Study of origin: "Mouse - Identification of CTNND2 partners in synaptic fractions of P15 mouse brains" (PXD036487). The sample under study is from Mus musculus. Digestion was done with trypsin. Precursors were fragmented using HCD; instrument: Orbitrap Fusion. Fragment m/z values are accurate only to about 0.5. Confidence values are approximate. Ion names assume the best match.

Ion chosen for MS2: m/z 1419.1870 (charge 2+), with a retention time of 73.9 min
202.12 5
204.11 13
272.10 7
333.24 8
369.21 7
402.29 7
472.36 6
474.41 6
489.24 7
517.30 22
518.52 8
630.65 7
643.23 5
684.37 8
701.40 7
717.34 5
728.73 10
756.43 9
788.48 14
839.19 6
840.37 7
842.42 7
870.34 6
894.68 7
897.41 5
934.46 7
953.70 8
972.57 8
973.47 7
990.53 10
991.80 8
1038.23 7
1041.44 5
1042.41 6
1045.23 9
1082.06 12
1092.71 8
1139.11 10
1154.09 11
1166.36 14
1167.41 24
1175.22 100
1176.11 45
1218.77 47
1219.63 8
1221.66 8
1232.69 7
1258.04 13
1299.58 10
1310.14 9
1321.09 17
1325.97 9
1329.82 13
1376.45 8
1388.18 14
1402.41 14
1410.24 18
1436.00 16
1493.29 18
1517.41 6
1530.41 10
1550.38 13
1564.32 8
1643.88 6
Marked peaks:
m/z 333.24: y3 +SVK
m/z 517.30: y5 +LA
m/z 701.40: y7 +AI
m/z 788.48: y8 +S
m/z 990.53: y10 +TT
m/z 1175.22: y24 2+
m/z 1218.77: y25 2+ +S
m/z 202.12: b2 +NS
m/z 402.29: b4 +SL
m/z 489.24: b5 +S
m/z 643.23: b7 +PG
m/z 756.43: b8 +L
m/z 870.34: b9 +N
m/z 684.37: y7-NH3
m/z 972.57: y10-H2O
m/z 272.10: b3-NH3
m/z 472.36: b5-NH3
m/z 1041.44: b11-NH3
m/z 842.42: a9
m/z 1410.24: precursor-H2O 2+
Best match: NSSLSPGLNTSNGDGSETETTSAILASVK
Est. probability: 90%
Also possible: nothing close
Modified residues: none; Chemical formula: C115H193N33O50; Precursor error: +0.7 ppm; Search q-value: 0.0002; Protein match: Catenin delta-2 (Ctnnd2, O35927); Location: 28-56; Neutral mass: 2836.359 Da; Residues whose order the peaks leave open: N1-S2, S3-L4, P6-G7, T10-E19, A23-I24, L25-A26, S27-K29